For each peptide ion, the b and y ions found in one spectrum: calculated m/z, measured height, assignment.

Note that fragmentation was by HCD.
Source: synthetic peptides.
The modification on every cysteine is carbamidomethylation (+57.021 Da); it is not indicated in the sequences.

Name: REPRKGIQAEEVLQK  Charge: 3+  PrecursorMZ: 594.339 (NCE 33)
647.847|100 b11²⁺
697.381|92 b12²⁺
753.923|89 b13²⁺
817.952|45 b14²⁺
147.113|26 y1
583.325|16 b10²⁺
286.151|14 b2
275.171|11 y2
745.409|8 y6
388.255|7 y3
748.433|7 y13²⁺
483.286|3 b8²⁺
518.804|2 b9²⁺
816.446|2 y7
419.256|1 b7²⁺
539.305|1 b4

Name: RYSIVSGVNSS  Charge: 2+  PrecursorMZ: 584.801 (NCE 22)
532.280|100 b10²⁺
862.478|80 b8
619.356|63 b5
976.521|46 b9
193.082|39 y2
307.125|39 y3
763.410|27 b7
431.743|23 b8²⁺
550.247|23 y6
706.388|23 b6
488.764|20 b9²⁺
520.288|16 b4
463.215|7 y5
649.315|6 y7
106.050|4 y1
382.208|4 b7²⁺
320.172|2 b2
406.193|2 y4
407.204|2 b3
1063.553|1 b10

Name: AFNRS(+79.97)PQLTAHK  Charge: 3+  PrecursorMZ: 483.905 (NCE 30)
616.301|100 y10²⁺
569.341|83 y5
456.257|71 y4
147.113|41 y1
219.113|37 b2
284.172|32 y2
355.209|25 y3
689.835|23 y11²⁺
397.730|22 y7²⁺
881.367|21 b7
794.452|17 y7
285.174|16 y5²⁺
697.399|13 y6
656.255|11 b5

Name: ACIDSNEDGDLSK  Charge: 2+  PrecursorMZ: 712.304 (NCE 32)
232.075|100 b2
1079.449|58 y10
1192.533|31 y11
964.422|26 y9
519.277|21 y5
634.304|15 y6
234.145|14 y2
877.390|12 y8
347.229|11 y3
763.347|10 y7
147.113|7 y1
345.159|6 b3
462.256|4 y4
460.186|3 b4
596.770|3 y11²⁺
676.785|2 y12²⁺

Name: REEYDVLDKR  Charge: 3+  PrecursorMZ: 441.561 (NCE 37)
303.214|100 y2
693.284|74 b5
415.194|41 b3
175.119|29 y1
418.241|28 y3
531.325|20 y4
578.257|15 b4
286.151|8 b2
266.166|5 y4²⁺
630.393|5 y5
792.352|5 b6
315.700|3 y5²⁺
745.420|3 y6

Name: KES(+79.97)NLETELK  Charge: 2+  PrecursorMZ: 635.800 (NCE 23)
260.197|100 y2
1011.403|73 b8
1124.487|51 b9
147.113|44 y1
490.287|42 y4
846.457|36 y7
781.313|33 b6
258.145|29 b2
619.330|28 y5
1013.455|27 y8
1142.498|27 y9
425.143|14 b3
732.414|13 y6
389.239|12 y3
652.270|12 b5
539.186|7 b4
882.360|7 b7

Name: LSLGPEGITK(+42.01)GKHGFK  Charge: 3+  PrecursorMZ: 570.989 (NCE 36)
699.380|100 y13²⁺
944.531|82 y8
670.870|65 y12²⁺
201.123|60 b2
673.378|58 y6
1114.637|53 y10
488.262|52 y4
147.113|42 y1
843.484|41 y7
557.822|38 y10²⁺
351.203|36 y3
622.343|29 y11²⁺
755.922|19 y14²⁺
799.438|19 y15²⁺
1243.679|18 y11
1057.615|15 y9
472.769|8 y8²⁺
294.181|7 y2
616.357|5 y5

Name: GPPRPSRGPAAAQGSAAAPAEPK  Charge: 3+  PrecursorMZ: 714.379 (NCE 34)
244.166|100 y2
949.485|92 b21²⁺
800.919|54 b18²⁺
765.400|27 b17²⁺
884.964|22 b20²⁺
147.113|14 y1
729.882|14 b16²⁺
541.298|10 y5
408.235|4 b4
694.363|4 b15²⁺
849.445|4 b19²⁺
155.081|3 b2
373.208|2 y3
374.714|2 b7²⁺
558.307|2 b12²⁺
612.335|2 y6
622.336|2 b13²⁺
650.847|2 b14²⁺
867.450|2 y19²⁺
898.463|2 y10
748.421|1 b7
841.441|1 y9

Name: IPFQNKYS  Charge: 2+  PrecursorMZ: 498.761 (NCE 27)
442.219|100 y7²⁺
883.431|22 y7
786.378|16 y6
446.240|8 b7²⁺
728.409|8 b6
639.310|7 y5
106.050|6 y1
211.144|6 b2
269.113|6 y2
511.251|5 y4
393.693|3 y6²⁺
397.208|2 y3
891.472|2 b7
486.271|1 b4
600.314|1 b5